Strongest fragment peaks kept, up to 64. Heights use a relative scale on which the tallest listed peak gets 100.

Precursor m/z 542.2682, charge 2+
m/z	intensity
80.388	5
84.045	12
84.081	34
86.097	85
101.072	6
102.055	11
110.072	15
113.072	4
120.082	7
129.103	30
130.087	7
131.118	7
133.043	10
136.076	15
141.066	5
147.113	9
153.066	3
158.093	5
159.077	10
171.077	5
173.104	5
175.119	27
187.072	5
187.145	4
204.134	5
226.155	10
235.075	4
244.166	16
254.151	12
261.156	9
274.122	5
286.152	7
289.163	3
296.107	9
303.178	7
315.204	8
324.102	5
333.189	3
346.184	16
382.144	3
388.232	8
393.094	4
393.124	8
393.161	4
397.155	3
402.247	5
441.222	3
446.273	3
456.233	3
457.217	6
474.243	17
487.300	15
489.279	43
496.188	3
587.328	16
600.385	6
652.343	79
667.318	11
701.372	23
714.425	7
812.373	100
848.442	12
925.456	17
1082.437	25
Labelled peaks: 175.119 -> y1 +R | 303.178 -> y2 +Q | 402.247 -> y3 +V | 489.279 -> y4 +S | 652.343 -> y5 +Y | 812.373 -> y6 +C(cam) | 925.456 -> y7 +L | 159.077 -> b2 +GT | 158.093 -> y1-NH3 | 286.152 -> y2-NH3 | 141.066 -> b2-H2O | 254.151 -> b3-H2O | 244.166 -> a3 | 274.122 -> int. LC(cam) | 296.107 -> int. C(cam)Y-CO | 324.102 -> int. C(cam)Y | 84.045 -> Q-NH3 immonium | 86.097 -> L/I immonium | 101.072 -> Q immonium | 133.043 -> C(cam) immonium | 136.076 -> Y immonium
Putative peptide: GTLC(cam)YSVQR
Probability correct: 0.99
Close rivals: none close
Molecular formula: C45H74N14O15S
Error: +3.7 ppm
Share of listed intensity explained: 55%
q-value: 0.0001
Order taken from the database: G1-T2

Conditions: Sample details: organism: Treponema phagedenis; material: cell pellet. Enzyme used for proteolysis: trypsin. The spectra were recorded on Q Exactive.